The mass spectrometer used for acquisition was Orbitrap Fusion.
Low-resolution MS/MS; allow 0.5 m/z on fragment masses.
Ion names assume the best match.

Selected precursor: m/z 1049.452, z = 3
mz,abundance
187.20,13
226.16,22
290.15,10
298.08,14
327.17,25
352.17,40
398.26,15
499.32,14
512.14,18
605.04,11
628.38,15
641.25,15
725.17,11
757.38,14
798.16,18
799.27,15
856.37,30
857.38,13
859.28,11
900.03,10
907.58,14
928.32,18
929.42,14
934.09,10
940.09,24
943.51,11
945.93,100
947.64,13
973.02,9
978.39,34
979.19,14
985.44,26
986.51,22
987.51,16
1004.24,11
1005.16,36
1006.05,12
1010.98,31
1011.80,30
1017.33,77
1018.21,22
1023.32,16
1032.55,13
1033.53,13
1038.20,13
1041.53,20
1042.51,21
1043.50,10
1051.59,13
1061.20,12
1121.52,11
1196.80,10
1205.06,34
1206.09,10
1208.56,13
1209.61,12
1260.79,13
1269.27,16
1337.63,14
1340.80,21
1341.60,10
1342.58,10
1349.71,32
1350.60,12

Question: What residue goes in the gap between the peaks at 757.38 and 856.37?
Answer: Taking the difference yields 98.99, in agreement with valine (V), residue mass 99.07.

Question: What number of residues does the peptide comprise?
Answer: It has 27 residues.

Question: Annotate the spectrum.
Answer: 187.20 -> a2, 226.16 -> y2, 327.17 -> y3, 352.17 -> b3, 398.26 -> y4, 499.32 -> y5, 512.14 -> b4, 628.38 -> y6, 641.25 -> b5, 757.38 -> y7, 798.16 -> y14^2, 856.37 -> y8, 857.38 -> y8 isotope, 928.32 -> b8, 978.39 -> y25^3, 985.44 -> y9, 1023.32 -> b9-H2O, 1032.55 -> b18-H3PO4^2, 1041.53 -> b9, 1061.20 -> y19-H3PO4^2, 1121.52 -> y10, 1208.56 -> y11, 1209.61 -> y11 isotope, 1269.27 -> y23-H3PO4^2, 1337.63 -> y12

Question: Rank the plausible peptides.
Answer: TLHC(+57.02)EGTEINS(+79.97)DDEQESK(+8.01)EVEETATAK(+8.01), 0.98

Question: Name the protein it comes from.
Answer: Condensin complex subunit 3 (NCAPG, Q9BPX3), residues 664 to 690.

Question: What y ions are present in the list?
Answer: y2, y3, y4, y5, y6, y7, y8, y9, y10, y11, y12, y14 and y25.